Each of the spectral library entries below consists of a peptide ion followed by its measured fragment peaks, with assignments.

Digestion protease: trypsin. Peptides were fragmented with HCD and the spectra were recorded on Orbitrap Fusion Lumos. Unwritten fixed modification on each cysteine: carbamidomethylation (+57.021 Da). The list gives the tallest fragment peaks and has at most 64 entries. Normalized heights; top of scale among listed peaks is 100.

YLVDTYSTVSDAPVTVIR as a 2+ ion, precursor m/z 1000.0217
120.081|13.1
129.103|20.6
136.076|57.6 = Y immonium
147.113|10.6
157.134|9.4
159.092|10.1
173.129|11.5 = internal-TV-CO
173.451|15.4
175.119|26.6 = y1
185.129|7.5
185.165|7.5 = internal-LV-CO
199.108|6.9
199.181|6.7
201.124|11.0 = internal-TV
213.160|6.3 = internal-LV
217.082|8.5 = internal-DT
227.103|20.4
228.135|6.5
237.124|6.3 = internal-TY-CO
249.160|65.9 = a2
258.124|10.0
265.119|6.0 = internal-TY
277.155|67.2 = b2
288.204|12.3 = y2
298.141|13.2 = internal-VDT-H2O
316.151|13.3 = internal-VDT
328.188|6.0 = internal-LVD
342.167|8.1
362.136|14.9 = internal-DTY-H2O
376.225|9.9 = b3
380.147|7.9 = internal-DTY
387.273|7.9 = y3
432.247|8.1
433.209|6.0
461.205|6.5
488.321|11.8 = y4
491.253|7.9 = b4
493.231|8.6
547.347|6.8
574.288|9.1 = b5-H2O
592.300|11.0 = b5
684.442|36.3 = y6
715.339|8.9
755.479|65.3 = y7
804.483|5.9
814.401|6.6
870.506|24.7 = y8
957.538|100.0 = y9
1020.558|14.6
1056.606|43.1 = y10
1081.507|11.4
1119.626|8.6
1157.653|38.8 = y11
1190.662|6.1
1213.656|6.5
1241.518|10.0
1244.686|73.6 = y12
1304.707|28.1
1407.750|27.9 = y13
1417.789|6.3
1504.826|6.4
1508.797|12.1 = y14
1623.821|11.4 = y15
1624.824|13.6 = y15 isotope
Match probability: 99%

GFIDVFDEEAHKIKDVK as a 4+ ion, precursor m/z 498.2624
110.072|5.2 = H immonium
116.071|8.0
120.081|100.0 = F immonium
126.092|9.5
129.103|21.5 = y1-H2O
130.066|4.9
130.087|6.2 = y1-NH3
132.081|12.5
136.076|16.6
143.118|5.3
147.113|13.8 = y1
159.092|6.4
159.113|41.5
173.129|22.3
173.455|6.1
175.120|7.3
177.103|59.6 = a2
183.114|5.6
183.150|3.9
185.165|5.7
187.087|8.5 = b2-H2O
187.108|39.1
187.145|5.4
193.098|4.1
199.181|6.3
201.124|21.9
205.098|7.1 = b2
207.114|4.2
215.104|6.7
215.140|4.3
216.114|14.5
219.150|4.1
221.129|6.5
229.119|14.1
233.166|8.3
235.109|5.2
244.109|10.5
246.182|21.6 = y2
261.161|4.0
263.104|5.7
272.173|6.4
382.706|5.3
501.283|5.3
548.322|14.9
584.304|5.7
587.307|11.0
595.261|4.6
598.837|5.7 = y10++
645.378|13.6
651.321|4.5
656.352|14.6 = y11++
657.379|5.3
660.841|16.8
663.349|12.1
686.347|5.9
711.364|19.2
721.381|5.0
729.885|35.0 = y12++
764.402|6.6
775.927|4.0
779.419|9.8 = y13++
779.921|11.7 = y13++ isotope
810.417|39.3
836.933|13.8 = y14++
Match probability: 99%

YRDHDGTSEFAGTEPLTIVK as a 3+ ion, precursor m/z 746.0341
120.081|28.2 = F immonium
129.103|17.4 = y1-H2O
130.087|6.8 = y1-NH3
136.076|12.1 = Y immonium
147.113|13.9 = y1
160.080|7.9
187.145|7.9 = internal-LT-CO
205.101|8.4
215.086|6.2
215.140|14.5 = internal-LT
233.096|10.0
243.135|13.1
246.182|12.1 = y2
294.183|7.1 = internal-PLT-H2O
312.193|9.5 = internal-PLT
358.163|10.0
359.267|6.0 = y3
414.177|7.0 = b7-H2O++
423.183|13.6 = b7++
448.688|7.1
457.693|14.9 = b8-H2O++
460.315|9.2 = y4
466.699|13.6 = b8++
517.223|17.4
522.215|44.8 = b9-H2O++
531.220|100.0 = b9++
568.306|18.3
572.263|7.4 = b4
590.757|33.1
595.750|10.1 = b10-H2O++
604.755|81.3 = b10++
631.268|9.0 = b11-H2O++
640.274|59.6 = b11++
668.785|18.1 = b12++
670.453|58.8 = y6
687.288|12.6 = b5
710.303|10.3 = b13-H2O++
719.309|8.5 = b13++
740.034|11.4 = parent-H2O+++
774.824|10.2 = b14-H2O++
776.373|5.9
783.830|16.5 = b14++
799.496|18.0 = y7
833.886|10.0
845.357|9.1 = b7
868.444|15.5
883.421|11.5
883.922|13.6
900.543|18.8 = y8
930.417|7.3 = b17-H2O++
939.435|7.9
939.555|8.4 = y9-H2O
947.942|16.2
957.565|96.9 = y9
967.511|6.8
1004.485|16.1
1028.603|53.7 = y10
1055.008|7.3
1061.432|31.8 = b9
1083.411|10.2
1135.604|12.6
1175.671|17.4 = y11
1208.502|7.1 = b10
1250.631|8.4
Match probability: 99%

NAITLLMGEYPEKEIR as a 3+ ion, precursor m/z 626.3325
110.072|16.3
120.081|76.1
129.103|54.9
130.087|23.1
136.076|100.0 = Y immonium
141.066|16.8
143.118|34.0
147.113|37.3
157.134|17.2
158.093|56.3 = a2
159.092|21.9
171.113|16.4
173.129|51.9
175.120|28.5 = y1
181.098|19.0
183.113|18.1
185.093|15.0
185.165|37.5
186.088|37.2 = b2
187.145|73.7
199.181|54.7
200.140|16.4
201.124|47.1
207.113|19.8
215.140|47.7
227.176|23.8
233.095|18.4
249.160|20.9
251.103|15.7
251.151|30.5
288.204|22.1 = y2
299.172|36.2 = b3
328.224|15.2 = internal-ITL
431.237|19.9
502.274|23.7
560.786|16.4 = y9++
569.271|15.3
679.329|24.7
682.848|31.4 = y11++
692.301|14.9
711.392|16.5
739.388|24.0 = y12++
746.910|20.6
757.932|21.3
771.436|36.8 = y6
789.914|57.2 = y13++
799.720|33.4
819.401|19.3
821.342|26.1
827.514|18.3
829.403|30.2
839.943|30.2
846.455|28.2 = y14++
879.444|25.4
883.460|53.0
932.483|16.5
934.498|15.4 = y7
934.966|26.2
970.487|22.2
999.472|29.2
1040.543|22.0
1051.537|18.1
1120.561|31.6 = y9
1251.602|16.2 = y10
Match probability: 99%